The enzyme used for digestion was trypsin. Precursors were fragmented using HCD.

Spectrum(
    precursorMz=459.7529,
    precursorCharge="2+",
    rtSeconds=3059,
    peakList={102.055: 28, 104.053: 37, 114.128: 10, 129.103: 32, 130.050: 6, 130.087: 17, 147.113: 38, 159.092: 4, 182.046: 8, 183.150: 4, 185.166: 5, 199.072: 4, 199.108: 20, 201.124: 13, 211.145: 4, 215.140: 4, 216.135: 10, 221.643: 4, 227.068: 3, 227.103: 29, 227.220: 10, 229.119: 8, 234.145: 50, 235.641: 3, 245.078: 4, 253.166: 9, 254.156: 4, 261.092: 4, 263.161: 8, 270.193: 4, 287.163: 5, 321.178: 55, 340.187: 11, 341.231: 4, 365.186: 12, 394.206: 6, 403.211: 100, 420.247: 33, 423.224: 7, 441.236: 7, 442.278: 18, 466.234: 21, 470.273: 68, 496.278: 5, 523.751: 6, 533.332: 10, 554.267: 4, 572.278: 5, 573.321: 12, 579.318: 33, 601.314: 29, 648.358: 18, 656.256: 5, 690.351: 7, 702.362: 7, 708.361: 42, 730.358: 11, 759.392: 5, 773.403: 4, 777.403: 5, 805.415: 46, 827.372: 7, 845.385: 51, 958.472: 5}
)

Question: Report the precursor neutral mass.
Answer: 917.491 Da, where the mass equals 2 times (m/z − 1.00728).

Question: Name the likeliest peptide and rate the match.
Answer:
1) IPEITMSK - 0.99

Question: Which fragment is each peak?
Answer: 102.055 -> Imm-E, 104.053 -> Imm-M, 129.103 -> y1-H2O, 130.087 -> y1-NH3, 147.113 -> y1, 183.150 -> a2, 199.108 -> PE-CO internal, 211.145 -> b2, 215.140 -> IT internal, 216.135 -> y2-H2O, 227.103 -> PE internal, 234.145 -> y2, 340.187 -> b3, 365.186 -> y3, 394.206 -> y7-H2O^2, 403.211 -> y7^2, 441.236 -> PEIT internal, 466.234 -> y4, 572.278 -> PEITM internal, 579.318 -> y5, 690.351 -> y6-H2O, 708.361 -> y6, 805.415 -> y7